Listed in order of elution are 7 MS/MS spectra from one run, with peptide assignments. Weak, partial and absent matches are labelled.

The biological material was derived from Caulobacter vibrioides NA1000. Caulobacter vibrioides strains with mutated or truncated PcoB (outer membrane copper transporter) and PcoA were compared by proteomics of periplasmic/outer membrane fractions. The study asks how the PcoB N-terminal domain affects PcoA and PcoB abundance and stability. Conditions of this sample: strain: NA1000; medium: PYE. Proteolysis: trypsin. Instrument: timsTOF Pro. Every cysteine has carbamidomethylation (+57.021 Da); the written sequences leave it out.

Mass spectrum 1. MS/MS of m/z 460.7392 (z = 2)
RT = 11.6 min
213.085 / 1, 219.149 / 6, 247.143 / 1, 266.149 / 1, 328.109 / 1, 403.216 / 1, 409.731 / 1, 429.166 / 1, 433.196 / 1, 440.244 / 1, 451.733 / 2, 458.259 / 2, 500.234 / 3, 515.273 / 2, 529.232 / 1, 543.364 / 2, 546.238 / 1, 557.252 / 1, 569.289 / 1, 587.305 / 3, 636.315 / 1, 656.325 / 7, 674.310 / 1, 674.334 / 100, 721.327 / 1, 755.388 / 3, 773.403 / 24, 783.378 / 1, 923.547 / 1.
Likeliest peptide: unknown

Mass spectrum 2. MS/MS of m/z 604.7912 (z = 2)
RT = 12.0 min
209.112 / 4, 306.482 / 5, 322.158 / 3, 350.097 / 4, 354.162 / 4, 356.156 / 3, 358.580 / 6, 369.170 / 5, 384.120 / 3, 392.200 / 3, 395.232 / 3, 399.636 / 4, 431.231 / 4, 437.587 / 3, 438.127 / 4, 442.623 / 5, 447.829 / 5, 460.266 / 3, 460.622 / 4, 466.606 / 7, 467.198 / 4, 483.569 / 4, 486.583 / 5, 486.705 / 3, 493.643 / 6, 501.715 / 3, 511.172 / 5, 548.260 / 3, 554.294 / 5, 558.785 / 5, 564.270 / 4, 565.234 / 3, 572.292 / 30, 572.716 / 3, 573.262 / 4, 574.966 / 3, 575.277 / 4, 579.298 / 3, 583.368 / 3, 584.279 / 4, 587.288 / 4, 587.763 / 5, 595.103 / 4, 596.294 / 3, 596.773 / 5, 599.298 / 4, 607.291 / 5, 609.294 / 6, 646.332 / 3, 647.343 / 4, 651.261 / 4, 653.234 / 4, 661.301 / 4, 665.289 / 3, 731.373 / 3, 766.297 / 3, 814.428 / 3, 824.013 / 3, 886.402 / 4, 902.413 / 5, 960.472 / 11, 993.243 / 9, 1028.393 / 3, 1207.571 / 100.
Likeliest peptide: no reliable match

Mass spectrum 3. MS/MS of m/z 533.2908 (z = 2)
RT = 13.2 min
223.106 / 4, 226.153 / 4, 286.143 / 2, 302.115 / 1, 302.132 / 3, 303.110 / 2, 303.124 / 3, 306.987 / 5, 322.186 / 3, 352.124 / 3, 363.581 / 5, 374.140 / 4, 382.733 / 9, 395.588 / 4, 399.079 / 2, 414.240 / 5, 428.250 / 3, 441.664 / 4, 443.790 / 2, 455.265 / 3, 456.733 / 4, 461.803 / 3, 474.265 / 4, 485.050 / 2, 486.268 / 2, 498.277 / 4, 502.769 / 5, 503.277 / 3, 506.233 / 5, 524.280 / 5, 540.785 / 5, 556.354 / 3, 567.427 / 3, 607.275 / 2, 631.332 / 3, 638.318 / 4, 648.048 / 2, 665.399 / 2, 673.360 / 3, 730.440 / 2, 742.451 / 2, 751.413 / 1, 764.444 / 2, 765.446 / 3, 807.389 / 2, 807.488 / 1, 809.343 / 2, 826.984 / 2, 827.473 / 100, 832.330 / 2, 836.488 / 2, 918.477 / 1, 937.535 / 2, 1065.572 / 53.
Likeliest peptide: no confident match

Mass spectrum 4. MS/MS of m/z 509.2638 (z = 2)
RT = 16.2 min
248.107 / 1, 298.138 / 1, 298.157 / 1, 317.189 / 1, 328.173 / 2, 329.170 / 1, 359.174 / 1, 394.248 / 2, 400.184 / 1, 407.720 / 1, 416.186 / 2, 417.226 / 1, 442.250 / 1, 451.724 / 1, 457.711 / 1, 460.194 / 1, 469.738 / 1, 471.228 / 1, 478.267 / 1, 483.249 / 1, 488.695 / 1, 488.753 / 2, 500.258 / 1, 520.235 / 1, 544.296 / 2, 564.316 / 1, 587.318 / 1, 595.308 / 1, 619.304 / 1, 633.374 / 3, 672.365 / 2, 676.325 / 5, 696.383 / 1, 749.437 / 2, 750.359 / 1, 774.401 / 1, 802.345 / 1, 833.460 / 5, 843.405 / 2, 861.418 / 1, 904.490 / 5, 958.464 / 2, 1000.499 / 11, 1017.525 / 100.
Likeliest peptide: RGNPFVGDR - low
Peak labels:
ion	m/z
y8	861.418
b3	328.173
b8	843.405
parent-H2O^2	500.258
parent	1017.525

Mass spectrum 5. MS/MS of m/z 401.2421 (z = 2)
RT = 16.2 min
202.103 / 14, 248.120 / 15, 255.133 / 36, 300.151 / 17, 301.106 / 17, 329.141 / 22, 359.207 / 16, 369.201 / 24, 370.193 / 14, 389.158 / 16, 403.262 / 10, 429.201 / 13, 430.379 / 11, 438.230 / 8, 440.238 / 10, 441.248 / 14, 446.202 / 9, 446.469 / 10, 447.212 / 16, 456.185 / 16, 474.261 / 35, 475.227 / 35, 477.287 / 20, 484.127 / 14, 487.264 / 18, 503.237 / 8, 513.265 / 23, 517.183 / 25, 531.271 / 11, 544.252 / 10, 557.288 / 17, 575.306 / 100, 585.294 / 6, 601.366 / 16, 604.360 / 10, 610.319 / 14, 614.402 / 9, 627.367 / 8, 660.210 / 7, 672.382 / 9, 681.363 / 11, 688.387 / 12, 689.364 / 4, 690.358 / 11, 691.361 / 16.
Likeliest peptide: no reliable match

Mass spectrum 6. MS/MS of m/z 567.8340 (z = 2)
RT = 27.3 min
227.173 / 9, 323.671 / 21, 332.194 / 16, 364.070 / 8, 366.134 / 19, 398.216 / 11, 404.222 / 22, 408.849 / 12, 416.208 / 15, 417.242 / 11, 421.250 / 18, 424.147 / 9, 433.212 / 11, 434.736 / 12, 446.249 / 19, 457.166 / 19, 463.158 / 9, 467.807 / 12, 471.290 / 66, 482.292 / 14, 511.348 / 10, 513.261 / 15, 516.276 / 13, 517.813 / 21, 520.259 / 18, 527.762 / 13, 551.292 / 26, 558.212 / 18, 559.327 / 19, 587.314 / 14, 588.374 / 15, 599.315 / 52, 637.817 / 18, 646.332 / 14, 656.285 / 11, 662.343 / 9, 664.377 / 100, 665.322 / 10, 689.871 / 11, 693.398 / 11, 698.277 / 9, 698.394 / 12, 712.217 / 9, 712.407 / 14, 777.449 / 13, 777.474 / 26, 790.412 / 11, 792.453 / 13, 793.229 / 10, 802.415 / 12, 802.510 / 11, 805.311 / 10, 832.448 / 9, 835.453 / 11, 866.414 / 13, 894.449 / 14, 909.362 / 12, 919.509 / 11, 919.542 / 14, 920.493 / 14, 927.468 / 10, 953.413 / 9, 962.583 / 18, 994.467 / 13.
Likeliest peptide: none found

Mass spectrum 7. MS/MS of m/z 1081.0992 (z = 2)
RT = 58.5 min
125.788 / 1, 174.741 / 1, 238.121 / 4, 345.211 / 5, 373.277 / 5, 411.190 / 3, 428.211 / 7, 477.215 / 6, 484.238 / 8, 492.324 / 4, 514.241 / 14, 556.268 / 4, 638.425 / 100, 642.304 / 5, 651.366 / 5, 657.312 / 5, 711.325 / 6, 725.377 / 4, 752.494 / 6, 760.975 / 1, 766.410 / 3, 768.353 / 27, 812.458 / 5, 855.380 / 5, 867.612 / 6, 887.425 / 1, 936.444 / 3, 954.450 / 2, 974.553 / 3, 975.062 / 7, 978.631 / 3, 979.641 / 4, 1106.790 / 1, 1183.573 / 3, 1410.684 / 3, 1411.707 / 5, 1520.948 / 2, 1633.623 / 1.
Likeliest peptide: unassigned